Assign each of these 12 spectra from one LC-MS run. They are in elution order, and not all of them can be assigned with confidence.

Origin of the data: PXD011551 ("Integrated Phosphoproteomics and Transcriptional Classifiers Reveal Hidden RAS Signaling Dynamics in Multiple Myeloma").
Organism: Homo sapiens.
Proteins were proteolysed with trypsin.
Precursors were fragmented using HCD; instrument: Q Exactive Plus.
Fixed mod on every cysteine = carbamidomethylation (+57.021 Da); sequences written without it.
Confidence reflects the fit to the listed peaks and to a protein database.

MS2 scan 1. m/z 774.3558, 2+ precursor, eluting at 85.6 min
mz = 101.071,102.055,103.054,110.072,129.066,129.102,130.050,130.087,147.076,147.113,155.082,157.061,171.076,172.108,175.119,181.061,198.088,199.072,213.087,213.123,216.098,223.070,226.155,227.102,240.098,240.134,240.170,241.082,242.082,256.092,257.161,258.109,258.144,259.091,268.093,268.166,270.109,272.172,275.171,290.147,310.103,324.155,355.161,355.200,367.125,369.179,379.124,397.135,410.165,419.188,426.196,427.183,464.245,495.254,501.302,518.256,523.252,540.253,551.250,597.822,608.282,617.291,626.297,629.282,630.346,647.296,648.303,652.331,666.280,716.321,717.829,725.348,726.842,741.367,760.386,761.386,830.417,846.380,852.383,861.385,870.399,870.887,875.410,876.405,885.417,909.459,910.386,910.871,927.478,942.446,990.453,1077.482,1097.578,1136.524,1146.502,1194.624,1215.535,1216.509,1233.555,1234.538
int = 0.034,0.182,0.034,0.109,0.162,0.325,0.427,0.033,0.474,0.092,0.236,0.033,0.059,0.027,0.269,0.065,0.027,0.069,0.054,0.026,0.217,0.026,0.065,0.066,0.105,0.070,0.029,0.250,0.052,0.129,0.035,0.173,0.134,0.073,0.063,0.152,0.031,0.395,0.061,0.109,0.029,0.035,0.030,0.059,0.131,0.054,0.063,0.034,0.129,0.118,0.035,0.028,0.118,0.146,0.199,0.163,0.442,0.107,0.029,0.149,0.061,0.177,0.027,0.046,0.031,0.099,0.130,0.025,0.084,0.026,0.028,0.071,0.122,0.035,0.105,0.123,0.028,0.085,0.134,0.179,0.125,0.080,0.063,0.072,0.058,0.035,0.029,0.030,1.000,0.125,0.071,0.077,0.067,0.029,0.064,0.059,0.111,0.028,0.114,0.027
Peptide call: AS[+79.9663]DPGLPAEEPKEK (confidence 99%)
Marked peaks: {"102.055": "imm. E", "129.102": "y1-H2O", "130.087": "y1-NH3", "147.113": "y1", "256.092": "b3-H3PO4", "258.144": "y2-H2O", "268.166": "internal-PGL", "270.109": "internal-DPG", "355.200": "internal-EPK", "410.165": "b5-H3PO4", "427.183": "internal-PAEE", "464.245": "y8^2", "501.302": "y4", "523.252": "b6-H3PO4", "597.822": "y11^2", "630.346": "y5", "652.331": "internal-PAEEPK", "830.417": "y7", "909.459": "y8-H2O", "927.478": "y8", "1097.578": "y10", "1194.624": "y11"}

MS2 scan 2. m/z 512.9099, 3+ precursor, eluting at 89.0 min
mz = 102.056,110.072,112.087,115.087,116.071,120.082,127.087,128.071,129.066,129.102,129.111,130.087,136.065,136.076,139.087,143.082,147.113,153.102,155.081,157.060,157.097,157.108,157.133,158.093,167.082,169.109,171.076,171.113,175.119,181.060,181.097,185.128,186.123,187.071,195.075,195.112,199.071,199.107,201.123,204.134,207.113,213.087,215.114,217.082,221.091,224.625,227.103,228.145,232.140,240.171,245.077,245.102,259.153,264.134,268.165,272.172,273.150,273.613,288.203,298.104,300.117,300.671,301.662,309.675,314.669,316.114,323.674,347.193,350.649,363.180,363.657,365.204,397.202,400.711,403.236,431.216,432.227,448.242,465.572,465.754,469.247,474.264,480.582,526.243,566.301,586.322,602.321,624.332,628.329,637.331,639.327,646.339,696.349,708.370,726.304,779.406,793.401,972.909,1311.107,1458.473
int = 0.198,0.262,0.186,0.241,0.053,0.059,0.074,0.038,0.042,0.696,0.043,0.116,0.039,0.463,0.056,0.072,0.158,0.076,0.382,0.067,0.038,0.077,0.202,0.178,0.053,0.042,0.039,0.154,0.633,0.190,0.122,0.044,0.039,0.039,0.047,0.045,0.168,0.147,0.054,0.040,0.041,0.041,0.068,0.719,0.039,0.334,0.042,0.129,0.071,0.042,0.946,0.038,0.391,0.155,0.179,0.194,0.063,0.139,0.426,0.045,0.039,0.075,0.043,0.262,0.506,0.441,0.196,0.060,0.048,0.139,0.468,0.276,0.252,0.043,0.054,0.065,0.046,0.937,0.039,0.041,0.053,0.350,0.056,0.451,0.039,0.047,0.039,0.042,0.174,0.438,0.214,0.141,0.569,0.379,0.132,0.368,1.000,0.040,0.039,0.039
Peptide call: KESSVPM[+15.9949]CQGELR (confidence 90%)
Marked peaks: {"102.056": "imm. E", "112.087": "imm. R-NH3", "157.108": "y1-H2O", "158.093": "y1-NH3", "175.119": "y1", "288.203": "y2", "301.662": "y5^2", "314.669": "b6^2", "474.264": "y4", "602.321": "y5", "628.329": "b6"}

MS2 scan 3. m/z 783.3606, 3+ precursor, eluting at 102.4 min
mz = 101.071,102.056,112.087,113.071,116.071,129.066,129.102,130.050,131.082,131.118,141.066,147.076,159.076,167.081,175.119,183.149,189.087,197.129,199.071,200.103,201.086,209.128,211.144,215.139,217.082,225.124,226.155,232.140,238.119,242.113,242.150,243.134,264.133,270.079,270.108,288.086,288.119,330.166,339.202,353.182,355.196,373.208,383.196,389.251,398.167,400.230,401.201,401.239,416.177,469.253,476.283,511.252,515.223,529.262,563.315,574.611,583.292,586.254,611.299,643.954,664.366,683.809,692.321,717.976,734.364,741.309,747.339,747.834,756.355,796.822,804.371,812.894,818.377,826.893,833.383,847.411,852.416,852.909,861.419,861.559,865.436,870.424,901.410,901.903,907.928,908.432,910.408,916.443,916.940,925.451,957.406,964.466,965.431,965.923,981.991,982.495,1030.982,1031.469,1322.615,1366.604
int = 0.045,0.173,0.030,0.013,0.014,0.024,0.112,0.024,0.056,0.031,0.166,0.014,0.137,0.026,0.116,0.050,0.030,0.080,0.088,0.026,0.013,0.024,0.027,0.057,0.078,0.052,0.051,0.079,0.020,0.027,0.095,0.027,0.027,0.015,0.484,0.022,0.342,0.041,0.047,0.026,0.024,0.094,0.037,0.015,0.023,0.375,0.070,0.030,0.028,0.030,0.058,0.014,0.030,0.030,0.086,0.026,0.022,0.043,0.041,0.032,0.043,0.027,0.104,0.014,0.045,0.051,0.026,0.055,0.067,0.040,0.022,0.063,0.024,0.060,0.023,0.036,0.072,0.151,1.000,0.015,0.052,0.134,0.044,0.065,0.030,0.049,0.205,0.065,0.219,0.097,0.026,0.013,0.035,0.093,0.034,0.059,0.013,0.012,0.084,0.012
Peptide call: ASEIQPLQGTNENRENS[+79.9663]PAGR (confidence 99%)
Marked peaks: {"101.071": "imm. Q", "102.056": "imm. E", "112.087": "imm. R-NH3", "129.066": "internal-AG", "131.082": "a2", "141.066": "b2-H2O", "159.076": "b2", "175.119": "y1", "183.149": "internal-PL-CO", "189.087": "internal-SE-CO", "199.071": "internal-SE-H2O", "211.144": "internal-PL", "215.139": "internal-EI-CO", "217.082": "internal-SE", "225.124": "internal-EI-H2O", "232.140": "y2", "242.150": "internal-IQ", "243.134": "internal-EI", "270.108": "b3-H2O", "288.119": "b3", "330.166": "internal-SEI", "339.202": "internal-IQP", "373.208": "a4", "383.196": "b4-H2O", "400.230": "y4", "401.201": "b4", "469.253": "y5-H3PO4", "511.252": "b5-H2O", "529.262": "b5", "583.292": "y6-H3PO4", "692.321": "y13-H3PO4^2", "741.309": "y13^2", "756.355": "y14-H3PO4^2", "796.822": "y14-NH3^2", "812.894": "y15-H3PO4^2", "861.419": "y16-H3PO4^2", "901.410": "y16-H2O^2", "910.408": "y16^2", "925.451": "y17-H3PO4^2", "965.431": "y17-H2O^2", "965.923": "b17-H2O^2", "981.991": "y18-H3PO4^2", "982.495": "y18-H3PO4^2 13C", "1030.982": "y18^2"}

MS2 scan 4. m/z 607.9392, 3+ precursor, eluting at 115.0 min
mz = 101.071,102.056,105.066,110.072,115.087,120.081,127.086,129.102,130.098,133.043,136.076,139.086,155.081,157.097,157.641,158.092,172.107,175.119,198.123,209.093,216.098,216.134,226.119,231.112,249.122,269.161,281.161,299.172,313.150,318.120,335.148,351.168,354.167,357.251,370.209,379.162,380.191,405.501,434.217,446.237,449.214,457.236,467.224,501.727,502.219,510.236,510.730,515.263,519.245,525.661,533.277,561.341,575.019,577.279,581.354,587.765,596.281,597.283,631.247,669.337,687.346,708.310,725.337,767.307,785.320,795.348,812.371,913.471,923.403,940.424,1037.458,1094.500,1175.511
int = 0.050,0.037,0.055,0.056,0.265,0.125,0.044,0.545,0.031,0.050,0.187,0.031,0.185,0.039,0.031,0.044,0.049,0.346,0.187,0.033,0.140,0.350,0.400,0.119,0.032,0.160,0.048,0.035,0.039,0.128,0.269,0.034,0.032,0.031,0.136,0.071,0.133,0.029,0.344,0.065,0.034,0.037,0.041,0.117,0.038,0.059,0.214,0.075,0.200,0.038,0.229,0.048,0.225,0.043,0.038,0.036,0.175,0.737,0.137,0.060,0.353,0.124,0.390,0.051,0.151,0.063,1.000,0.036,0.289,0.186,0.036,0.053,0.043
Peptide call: SKTFS[+79.9663]PGPQSQYVCR (confidence 65%); else SKT[+79.9663]FSPGPQSQYVCR (confidence 25%); else S[+79.9663]KTFSPGPQSQYVCR (confidence 10%)
Marked peaks, taking the likeliest candidate: {"101.071": "imm. Q", "120.081": "imm. F", "127.086": "internal-PG-CO", "133.043": "imm. C(cam)", "136.076": "imm. Y", "155.081": "internal-PG", "158.092": "y1-NH3", "175.119": "y1", "198.123": "b2-H2O", "216.098": "internal-QS", "216.134": "b2", "226.119": "internal-PQ", "231.112": "internal-TF-H2O", "249.122": "internal-TF", "299.172": "b3-H2O", "313.150": "internal-PQS", "318.120": "y2-NH3", "335.148": "y2", "379.162": "internal-SQY", "380.191": "internal-PGPQ", "434.217": "y3", "446.237": "b4-H2O", "467.224": "internal-PGPQS", "510.236": "y8-H2O^2", "510.730": "y8-NH3^2", "519.245": "y8^2", "587.765": "y10-NH3^2", "596.281": "y10^2", "597.283": "y4", "631.247": "b5", "687.346": "b7-H3PO4", "708.310": "y5-NH3", "725.337": "y5", "767.307": "b7-H2O", "785.320": "b7", "795.348": "y6-NH3", "812.371": "y6", "923.403": "y7-NH3", "940.424": "y7", "1094.500": "y9"}

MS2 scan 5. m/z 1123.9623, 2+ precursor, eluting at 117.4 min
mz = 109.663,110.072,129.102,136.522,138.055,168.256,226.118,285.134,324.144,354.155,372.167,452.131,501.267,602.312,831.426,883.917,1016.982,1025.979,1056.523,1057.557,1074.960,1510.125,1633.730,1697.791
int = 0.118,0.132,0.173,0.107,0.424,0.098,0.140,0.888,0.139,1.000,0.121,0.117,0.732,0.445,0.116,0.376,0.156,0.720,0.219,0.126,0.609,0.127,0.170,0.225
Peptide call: FHS[+79.9663]PSTTWS[+79.9663]PNKDTPQEK (confidence 55%); else FHS[+79.9663]PSTT[+79.9663]WSPNKDTPQEK (confidence 10%); else FHS[+79.9663]PS[+79.9663]TTWSPNKDTPQEK (confidence 10%); else FHS[+79.9663]PST[+79.9663]TWSPNKDTPQEK (confidence 5%); else anything else (confidence 20%)
Marked peaks, taking the likeliest candidate: {"110.072": "imm. H", "129.102": "y1-H2O", "226.118": "internal-PQ", "285.134": "b2", "354.155": "b3-H3PO4", "452.131": "b3", "501.267": "y4", "602.312": "y5", "1056.523": "y9", "1074.960": "p-H3PO4^2", "1697.791": "y15-H3PO4"}

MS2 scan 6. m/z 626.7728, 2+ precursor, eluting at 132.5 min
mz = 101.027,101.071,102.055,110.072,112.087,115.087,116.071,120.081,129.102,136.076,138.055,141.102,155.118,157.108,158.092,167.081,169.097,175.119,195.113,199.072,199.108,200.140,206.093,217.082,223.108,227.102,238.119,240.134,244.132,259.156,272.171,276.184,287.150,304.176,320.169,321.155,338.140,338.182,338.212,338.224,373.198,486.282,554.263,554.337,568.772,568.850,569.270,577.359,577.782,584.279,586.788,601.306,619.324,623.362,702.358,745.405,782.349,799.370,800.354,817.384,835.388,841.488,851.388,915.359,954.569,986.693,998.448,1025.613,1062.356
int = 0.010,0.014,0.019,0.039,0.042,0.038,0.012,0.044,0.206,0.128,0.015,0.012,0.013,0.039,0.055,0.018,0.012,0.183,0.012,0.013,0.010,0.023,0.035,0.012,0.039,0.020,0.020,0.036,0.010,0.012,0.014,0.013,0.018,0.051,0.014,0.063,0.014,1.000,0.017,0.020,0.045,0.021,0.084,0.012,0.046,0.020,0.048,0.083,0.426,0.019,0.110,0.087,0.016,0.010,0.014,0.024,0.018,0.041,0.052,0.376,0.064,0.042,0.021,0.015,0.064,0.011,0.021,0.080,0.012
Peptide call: RFS[+79.9663]LDTDYR (confidence 98%)
Marked peaks: {"112.087": "imm. R-NH3", "120.081": "imm. F", "136.076": "imm. Y", "157.108": "y1-H2O", "158.092": "y1-NH3", "175.119": "y1", "199.072": "internal-DT-H2O", "217.082": "internal-DT", "276.184": "a2", "287.150": "b2-NH3", "304.176": "b2", "320.169": "y2-H2O", "321.155": "y2-NH3", "338.182": "y2", "373.198": "b3-H3PO4", "486.282": "b4-H3PO4", "577.782": "p-H3PO4^2", "601.306": "b5-H3PO4", "702.358": "b6-H3PO4", "817.384": "b7-H3PO4", "851.388": "y7-H3PO4", "915.359": "b7", "998.448": "y8-H3PO4"}

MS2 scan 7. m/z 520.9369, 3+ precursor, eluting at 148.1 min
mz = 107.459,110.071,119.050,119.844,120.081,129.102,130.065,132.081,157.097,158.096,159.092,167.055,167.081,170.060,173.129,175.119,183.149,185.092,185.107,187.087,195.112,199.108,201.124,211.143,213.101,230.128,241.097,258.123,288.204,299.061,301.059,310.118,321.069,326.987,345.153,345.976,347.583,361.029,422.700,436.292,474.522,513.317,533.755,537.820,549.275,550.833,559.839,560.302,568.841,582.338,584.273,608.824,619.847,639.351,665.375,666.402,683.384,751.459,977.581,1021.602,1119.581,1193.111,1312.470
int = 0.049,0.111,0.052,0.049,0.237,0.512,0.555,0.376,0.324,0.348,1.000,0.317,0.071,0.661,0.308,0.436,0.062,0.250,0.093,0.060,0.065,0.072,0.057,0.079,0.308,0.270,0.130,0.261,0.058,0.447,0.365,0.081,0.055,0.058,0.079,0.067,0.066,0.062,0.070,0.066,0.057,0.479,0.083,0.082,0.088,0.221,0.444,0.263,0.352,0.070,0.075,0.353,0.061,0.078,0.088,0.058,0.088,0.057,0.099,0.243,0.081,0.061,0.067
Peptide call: WASPPLKTS[+79.9663]PQLR (confidence 95%)
Marked peaks: {"159.092": "imm. W", "175.119": "y1", "230.128": "a2", "258.123": "b2", "288.204": "y2", "345.153": "b3", "436.292": "internal-PPLK", "513.317": "y4", "559.839": "y10-H3PO4^2", "560.302": "y9^2", "582.338": "y5-H3PO4", "608.824": "y10^2", "683.384": "y6-H3PO4", "1021.602": "y9-H3PO4", "1119.581": "y9"}

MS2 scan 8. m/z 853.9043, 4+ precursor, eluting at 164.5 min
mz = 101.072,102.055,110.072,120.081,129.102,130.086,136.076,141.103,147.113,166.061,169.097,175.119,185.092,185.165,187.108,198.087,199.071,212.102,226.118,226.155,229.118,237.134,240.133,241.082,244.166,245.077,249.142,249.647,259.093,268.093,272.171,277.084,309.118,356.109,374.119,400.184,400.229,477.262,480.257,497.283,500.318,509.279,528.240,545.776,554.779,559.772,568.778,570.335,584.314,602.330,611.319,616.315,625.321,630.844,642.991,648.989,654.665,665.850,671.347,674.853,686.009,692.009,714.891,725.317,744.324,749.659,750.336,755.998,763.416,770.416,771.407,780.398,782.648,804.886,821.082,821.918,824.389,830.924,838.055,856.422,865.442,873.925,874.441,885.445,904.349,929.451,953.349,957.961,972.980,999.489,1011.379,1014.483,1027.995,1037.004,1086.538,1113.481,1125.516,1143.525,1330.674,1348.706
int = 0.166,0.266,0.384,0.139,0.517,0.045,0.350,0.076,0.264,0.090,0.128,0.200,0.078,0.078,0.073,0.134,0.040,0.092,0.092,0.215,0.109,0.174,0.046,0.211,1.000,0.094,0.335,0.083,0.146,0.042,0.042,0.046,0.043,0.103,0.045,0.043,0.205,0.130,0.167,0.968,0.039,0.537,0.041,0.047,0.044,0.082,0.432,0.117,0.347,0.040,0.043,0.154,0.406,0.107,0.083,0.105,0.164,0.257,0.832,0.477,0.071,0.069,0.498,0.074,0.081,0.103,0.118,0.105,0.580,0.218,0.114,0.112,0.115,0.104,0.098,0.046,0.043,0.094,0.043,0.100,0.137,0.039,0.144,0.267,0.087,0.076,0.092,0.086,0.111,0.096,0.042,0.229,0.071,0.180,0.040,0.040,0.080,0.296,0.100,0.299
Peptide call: EPGRPTPTYHLVPNTSQS[+79.9663]QVEEDVSSPPQR (confidence 50%); else EPGRPTPTYHLVPNTS[+79.9663]QSQVEEDVSSPPQR (confidence 35%); else EPGRPTPTYHLVPNT[+79.9663]SQSQVEEDVSSPPQR (confidence 15%)
Marked peaks, taking the likeliest candidate: {"101.072": "imm. Q", "102.055": "a1", "110.072": "imm. H", "136.076": "imm. Y", "169.097": "internal-VS-H2O", "175.119": "y1", "185.092": "internal-SP", "187.108": "internal-VS", "212.102": "b4-NH3^2", "226.118": "internal-PQ", "229.118": "internal-VE", "241.082": "internal-EE-H2O", "245.077": "internal-ED", "249.142": "y4^2", "259.093": "internal-EE", "356.109": "internal-EED-H2O", "374.119": "internal-EED", "400.184": "internal-PNTS", "400.229": "y3", "480.257": "y4-NH3", "497.283": "y4", "509.279": "internal-PGRPT", "528.240": "internal-PNTSQ", "559.772": "b10-H2O^2", "568.778": "b10^2", "584.314": "y5", "616.315": "b11-H2O^2", "625.321": "b11^2", "665.850": "b12-H2O^2", "671.347": "y6", "674.853": "b12^2", "770.416": "y7", "780.398": "b14^2", "821.918": "b15-H2O^2", "830.924": "b15^2", "865.442": "b16-H2O^2", "874.441": "b16^2", "885.445": "y8", "972.980": "b18-H3PO4^2", "999.489": "b9", "1014.483": "y9", "1037.004": "b19-H3PO4^2", "1086.538": "b20-H3PO4^2", "1125.516": "y10-H2O", "1143.525": "y10", "1348.706": "b12"}

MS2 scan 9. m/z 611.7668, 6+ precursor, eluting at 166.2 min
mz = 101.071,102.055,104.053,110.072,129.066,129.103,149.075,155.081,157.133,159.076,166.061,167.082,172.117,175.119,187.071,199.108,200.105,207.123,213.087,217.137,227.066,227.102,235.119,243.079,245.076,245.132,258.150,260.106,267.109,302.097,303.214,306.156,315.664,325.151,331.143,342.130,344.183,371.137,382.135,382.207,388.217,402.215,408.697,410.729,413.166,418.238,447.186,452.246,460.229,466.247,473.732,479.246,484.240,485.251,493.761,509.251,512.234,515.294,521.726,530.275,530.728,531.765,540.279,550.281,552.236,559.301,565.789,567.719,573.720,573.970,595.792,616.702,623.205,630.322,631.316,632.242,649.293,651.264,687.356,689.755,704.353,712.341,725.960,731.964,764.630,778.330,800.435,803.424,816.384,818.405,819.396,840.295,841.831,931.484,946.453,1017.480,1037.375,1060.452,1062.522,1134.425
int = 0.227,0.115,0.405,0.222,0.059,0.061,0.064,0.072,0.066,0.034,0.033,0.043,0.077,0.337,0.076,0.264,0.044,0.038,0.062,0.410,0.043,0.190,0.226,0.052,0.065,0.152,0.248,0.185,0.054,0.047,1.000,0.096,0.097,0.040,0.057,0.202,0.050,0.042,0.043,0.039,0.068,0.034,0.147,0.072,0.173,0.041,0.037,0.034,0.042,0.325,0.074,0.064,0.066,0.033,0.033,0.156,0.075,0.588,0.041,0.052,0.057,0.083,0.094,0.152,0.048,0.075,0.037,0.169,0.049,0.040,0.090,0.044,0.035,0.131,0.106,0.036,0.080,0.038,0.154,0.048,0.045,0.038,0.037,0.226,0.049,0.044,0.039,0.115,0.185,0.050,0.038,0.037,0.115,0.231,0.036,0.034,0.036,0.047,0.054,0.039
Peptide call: MLPHAPGVQMQAIPEDAVHEDS[+79.9663]GDEDGEDPDKR (confidence 99%)
Marked peaks: {"101.071": "imm. Q", "102.055": "imm. E", "104.053": "imm. M", "110.072": "imm. H", "155.081": "internal-PG", "159.076": "internal-DA-CO", "175.119": "y1", "187.071": "internal-DA", "199.108": "internal-PE-CO", "200.105": "internal-QA", "207.123": "internal-PH-CO", "213.087": "internal-DP", "217.137": "a2", "227.066": "internal-ED-H2O", "227.102": "internal-PE", "235.119": "internal-PH", "245.076": "internal-ED", "245.132": "b2", "258.150": "y4^2", "260.106": "internal-QM", "267.109": "internal-HE", "302.097": "internal-GDE", "303.214": "y2", "306.156": "internal-PHA", "315.664": "y5^2", "331.143": "internal-MQA", "342.130": "internal-PED", "382.135": "internal-HED", "382.207": "internal-PGVQ", "402.215": "b8^2", "408.697": "y7^2", "413.166": "internal-PEDA", "418.238": "y3", "460.229": "internal-PHAPG", "466.247": "b9^2", "479.246": "b4", "512.234": "internal-PEDAV", "515.294": "y4", "521.726": "y9-H2O^2", "530.728": "y9^2", "531.765": "b10^2", "550.281": "b5", "559.301": "internal-PHAPGV", "595.792": "b11^2", "630.322": "y5", "631.316": "b12^2", "649.293": "internal-PEDAVH", "651.264": "y12-H3PO4^2", "704.353": "b7", "764.630": "y20^3", "803.424": "b8", "816.384": "y7", "841.831": "y15-H3PO4^2", "931.484": "b9", "1060.452": "y9", "1062.522": "b10"}

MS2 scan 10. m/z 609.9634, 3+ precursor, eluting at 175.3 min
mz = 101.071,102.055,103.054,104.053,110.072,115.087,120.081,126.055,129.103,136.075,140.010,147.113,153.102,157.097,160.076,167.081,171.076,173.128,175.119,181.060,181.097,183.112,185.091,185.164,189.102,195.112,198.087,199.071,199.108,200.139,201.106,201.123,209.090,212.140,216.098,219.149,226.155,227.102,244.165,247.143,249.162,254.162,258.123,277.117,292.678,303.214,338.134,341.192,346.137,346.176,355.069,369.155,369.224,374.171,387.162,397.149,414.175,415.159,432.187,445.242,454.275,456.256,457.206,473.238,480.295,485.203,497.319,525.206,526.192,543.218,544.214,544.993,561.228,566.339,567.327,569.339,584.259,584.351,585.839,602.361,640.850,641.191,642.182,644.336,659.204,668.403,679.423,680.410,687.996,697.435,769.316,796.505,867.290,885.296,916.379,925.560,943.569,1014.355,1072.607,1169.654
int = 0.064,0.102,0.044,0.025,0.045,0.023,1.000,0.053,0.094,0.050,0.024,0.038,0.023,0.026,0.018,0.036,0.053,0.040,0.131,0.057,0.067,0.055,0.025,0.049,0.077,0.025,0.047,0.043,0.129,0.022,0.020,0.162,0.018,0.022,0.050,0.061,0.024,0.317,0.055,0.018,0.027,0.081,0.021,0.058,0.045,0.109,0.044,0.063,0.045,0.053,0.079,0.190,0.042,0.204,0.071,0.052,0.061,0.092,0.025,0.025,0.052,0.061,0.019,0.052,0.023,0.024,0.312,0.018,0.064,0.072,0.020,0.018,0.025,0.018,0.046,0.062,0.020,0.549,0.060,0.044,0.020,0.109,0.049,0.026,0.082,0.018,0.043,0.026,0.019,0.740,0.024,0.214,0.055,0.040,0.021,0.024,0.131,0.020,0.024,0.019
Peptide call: QSS[+79.9663]FEPEFVISPRPK (confidence 95%)
Marked peaks: {"101.071": "a1", "102.055": "imm. E", "120.081": "imm. F", "129.103": "y1-H2O", "147.113": "y1", "157.097": "internal-SP-CO", "167.081": "internal-SP-H2O", "173.128": "internal-IS-CO", "183.112": "internal-IS-H2O", "185.091": "internal-SP", "198.087": "b2-H2O", "199.071": "b2-NH3", "199.108": "internal-EP-CO", "201.123": "internal-IS", "209.090": "internal-EP-H2O", "216.098": "b2", "219.149": "internal-FV-CO", "226.155": "y2-H2O", "227.102": "internal-EP", "244.165": "y2", "247.143": "internal-FV", "249.162": "y4^2", "254.162": "internal-PR", "277.117": "internal-FE", "292.678": "y5^2", "341.192": "internal-SPR", "374.171": "internal-FEP", "432.187": "b4-H3PO4", "454.275": "internal-ISPR", "473.238": "internal-PEFV", "480.295": "y4-NH3", "497.319": "y4", "561.228": "b5-H3PO4", "566.339": "y5-H2O", "567.327": "y5-NH3", "584.351": "y5", "640.850": "y11-H2O^2", "641.191": "b5-H2O", "642.182": "b5-NH3", "659.204": "b5", "679.423": "y6-H2O", "680.410": "y6-NH3", "697.435": "y6", "796.505": "y7", "867.290": "b7-H2O", "885.296": "b7", "925.560": "y8-H2O", "943.569": "y8", "1014.355": "b8-H2O", "1072.607": "y9", "1169.654": "y10"}

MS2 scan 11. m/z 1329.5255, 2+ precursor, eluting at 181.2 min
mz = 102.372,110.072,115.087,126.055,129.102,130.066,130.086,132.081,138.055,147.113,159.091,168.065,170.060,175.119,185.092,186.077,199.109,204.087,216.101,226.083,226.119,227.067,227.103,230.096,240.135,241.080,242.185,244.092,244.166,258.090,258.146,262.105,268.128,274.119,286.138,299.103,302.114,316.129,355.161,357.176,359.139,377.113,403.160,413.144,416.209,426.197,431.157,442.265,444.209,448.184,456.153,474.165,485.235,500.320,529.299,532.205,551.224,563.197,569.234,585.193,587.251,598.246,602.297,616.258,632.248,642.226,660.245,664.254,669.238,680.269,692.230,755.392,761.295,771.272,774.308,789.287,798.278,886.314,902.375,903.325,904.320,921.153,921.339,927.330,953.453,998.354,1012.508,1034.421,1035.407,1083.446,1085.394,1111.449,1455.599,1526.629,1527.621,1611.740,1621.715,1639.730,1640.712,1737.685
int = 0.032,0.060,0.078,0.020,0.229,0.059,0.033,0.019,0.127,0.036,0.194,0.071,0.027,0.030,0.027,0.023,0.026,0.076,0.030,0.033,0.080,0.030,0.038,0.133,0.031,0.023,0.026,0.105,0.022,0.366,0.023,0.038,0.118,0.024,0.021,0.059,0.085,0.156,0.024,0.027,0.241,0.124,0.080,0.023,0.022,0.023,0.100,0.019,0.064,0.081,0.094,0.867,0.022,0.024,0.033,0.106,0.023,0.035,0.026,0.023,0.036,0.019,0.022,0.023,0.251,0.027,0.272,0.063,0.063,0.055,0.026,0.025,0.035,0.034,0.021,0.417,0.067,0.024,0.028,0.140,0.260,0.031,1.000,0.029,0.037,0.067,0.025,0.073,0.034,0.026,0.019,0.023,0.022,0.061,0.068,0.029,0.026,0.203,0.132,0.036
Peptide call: IKEASPES[+79.9663]EDEEEALPCTDWEN (confidence 98%)
Marked peaks: {"159.091": "imm. W", "242.185": "b2", "244.092": "y2-H2O", "262.105": "y2", "359.139": "internal-PCT", "377.113": "internal-CTD", "403.160": "internal-TDW", "431.157": "y3-NH3", "442.265": "b4", "448.184": "y3", "474.165": "internal-PCTD", "529.299": "b5", "532.205": "internal-TDWE", "660.245": "internal-PCTDW", "664.254": "y5", "755.392": "b7", "789.287": "internal-PCTDWE", "903.325": "y7-H2O", "904.320": "y7-NH3", "921.339": "y7", "953.453": "b9-H3PO4", "1034.421": "y8", "1455.599": "b13-H3PO4", "1526.629": "b14-H3PO4", "1527.621": "b14-H3PO4 13C", "1639.730": "b15-H3PO4", "1737.685": "b15"}

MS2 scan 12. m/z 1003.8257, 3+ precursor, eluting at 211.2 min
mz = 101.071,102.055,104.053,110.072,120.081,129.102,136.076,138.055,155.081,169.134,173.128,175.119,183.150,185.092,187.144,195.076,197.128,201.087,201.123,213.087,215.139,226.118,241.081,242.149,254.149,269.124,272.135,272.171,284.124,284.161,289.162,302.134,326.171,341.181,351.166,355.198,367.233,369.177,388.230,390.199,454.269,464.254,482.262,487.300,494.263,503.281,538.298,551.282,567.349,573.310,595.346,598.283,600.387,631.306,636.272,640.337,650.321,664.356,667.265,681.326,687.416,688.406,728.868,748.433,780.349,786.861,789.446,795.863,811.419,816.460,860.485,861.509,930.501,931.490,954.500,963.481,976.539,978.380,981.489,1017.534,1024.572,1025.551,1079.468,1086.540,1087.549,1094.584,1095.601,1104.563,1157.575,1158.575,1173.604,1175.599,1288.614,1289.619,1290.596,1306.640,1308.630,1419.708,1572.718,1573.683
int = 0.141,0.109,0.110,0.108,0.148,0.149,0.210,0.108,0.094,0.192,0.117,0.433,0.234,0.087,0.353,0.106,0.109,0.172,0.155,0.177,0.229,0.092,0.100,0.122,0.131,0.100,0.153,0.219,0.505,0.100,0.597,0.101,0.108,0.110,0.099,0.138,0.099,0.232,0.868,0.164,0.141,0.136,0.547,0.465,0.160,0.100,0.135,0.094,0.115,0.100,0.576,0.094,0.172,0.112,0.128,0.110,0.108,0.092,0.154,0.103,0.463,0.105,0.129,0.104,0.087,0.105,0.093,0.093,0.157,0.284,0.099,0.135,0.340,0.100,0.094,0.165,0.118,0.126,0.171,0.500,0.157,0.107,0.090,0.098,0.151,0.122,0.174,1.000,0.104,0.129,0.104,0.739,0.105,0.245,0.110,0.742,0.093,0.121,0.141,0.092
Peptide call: IDGPVISEST[+79.9663]PIAETIMASSNESLVVNR (confidence 50%); else IDGPVISES[+79.9663]TPIAETIMASSNESLVVNR (confidence 45%)
Marked peaks, taking the likeliest candidate: {"102.055": "imm. E", "104.053": "imm. M", "155.081": "internal-GP", "169.134": "internal-PV-CO", "175.119": "y1", "187.144": "internal-TI-CO", "197.128": "internal-PV", "201.087": "internal-AE", "201.123": "a2", "215.139": "internal-TI", "254.149": "internal-GPV", "272.135": "y2-NH3", "284.124": "internal-AET-H2O", "289.162": "y2", "302.134": "internal-AET", "367.233": "internal-GPVI", "369.177": "internal-DGPV", "388.230": "y3", "454.269": "a5", "464.254": "b5-H2O", "482.262": "b5", "487.300": "y4", "567.349": "a6", "595.346": "b6", "600.387": "y5", "687.416": "y6", "811.419": "b8", "816.460": "y7", "930.501": "y8", "981.489": "b10-H3PO4", "1017.534": "y9", "1079.468": "b10", "1087.549": "y10-NH3", "1104.563": "y10", "1158.575": "y11-NH3", "1175.599": "y11", "1306.640": "y12", "1572.718": "b15-H2O"}